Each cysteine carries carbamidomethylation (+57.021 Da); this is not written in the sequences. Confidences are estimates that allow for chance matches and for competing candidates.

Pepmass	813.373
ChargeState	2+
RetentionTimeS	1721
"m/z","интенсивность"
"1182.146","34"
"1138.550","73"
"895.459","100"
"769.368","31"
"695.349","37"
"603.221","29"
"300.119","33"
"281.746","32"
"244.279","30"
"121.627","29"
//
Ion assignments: {"b3": 300.12, "b6": 603.22, "y7": 695.35, "y9": 895.46, "y11": 1138.55}
Sequence: PSDSTDQSISAYGAAR - 90%
Mods: none
Calculated mass: 1624.7329 Da
Explained intensity: 63%
Backbone bonds with an ion: 5 of 15
Organism: Aspergillus brasiliensis

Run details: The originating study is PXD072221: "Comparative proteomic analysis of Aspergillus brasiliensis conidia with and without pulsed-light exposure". The specimen is from Aspergillus brasiliensis CBS 101740. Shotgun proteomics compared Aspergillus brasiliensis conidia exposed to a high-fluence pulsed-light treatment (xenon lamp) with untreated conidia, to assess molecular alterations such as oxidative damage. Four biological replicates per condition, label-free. The sample: strain: CBS 101740; material: conidia; treatment: untreated control; dose: 0 J/cm2. Cleavage enzyme: trypsin. Which instrument? Q Exactive HF.